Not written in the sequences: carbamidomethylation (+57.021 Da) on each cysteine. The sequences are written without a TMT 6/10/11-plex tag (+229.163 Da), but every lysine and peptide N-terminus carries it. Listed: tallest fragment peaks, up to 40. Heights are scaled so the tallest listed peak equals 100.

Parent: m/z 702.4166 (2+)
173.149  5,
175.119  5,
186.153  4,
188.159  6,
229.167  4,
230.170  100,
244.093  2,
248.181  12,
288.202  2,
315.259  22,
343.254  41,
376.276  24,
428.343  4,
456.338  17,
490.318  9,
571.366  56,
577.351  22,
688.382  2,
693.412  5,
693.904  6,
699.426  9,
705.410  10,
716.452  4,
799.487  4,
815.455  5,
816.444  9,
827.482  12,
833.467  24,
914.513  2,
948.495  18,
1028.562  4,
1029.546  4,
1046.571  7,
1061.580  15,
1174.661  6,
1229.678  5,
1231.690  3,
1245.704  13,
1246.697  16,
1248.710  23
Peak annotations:
| m/z | ion |
|---|---|
| 376.276 | y1 +K |
| 490.318 | y2 +N |
| 577.351 | y3 +S |
| 705.410 | y4 +Q |
| 833.467 | y5 +Q |
| 948.495 | y6 +D |
| 1061.580 | y7 +I |
| 343.254 | b1 +L |
| 456.338 | b2 +I |
| 571.366 | b3 +D |
| 699.426 | b4 +Q |
| 827.482 | b5 +Q |
| 914.513 | b6 +S |
| 1028.562 | b7 +N |
| 688.382 | y4-NH3 |
| 815.455 | y5-H2O |
| 816.444 | y5-NH3 |
| 315.259 | a1 |
| 428.343 | a2 |
| 799.487 | a5 |
| 693.412 | p-H2O(2+) |
| 693.904 | p-NH3(2+) |
| 244.093 | int(DQ) |
| 230.170 | tag ion |
Candidate: LIDQQSNK 0.99
Calculated monoisotopic mass: 1402.8186 Da | Matched intensity: 78% | Protein match: SWI/SNF-related matrix-associated actin-dependent regulator of chromatin subfamily A member 1 (SMARCA1, P28370) | Taxon: Homo sapiens | Observed mass: 1402.819 Da

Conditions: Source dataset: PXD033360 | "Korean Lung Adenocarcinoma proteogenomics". Sample source (organism): Homo sapiens. Recorded for this sample: material: lung tissue; clinical group: never-smoker lung adenocarcinoma without EGFR or ALK alteration; extract: tryptic peptides, high-pH reversed-phase fraction, global proteome; fraction: 2. Proteolysis was carried out with trypsin. Fragment spectra were generated by HCD and measured on Q Exactive.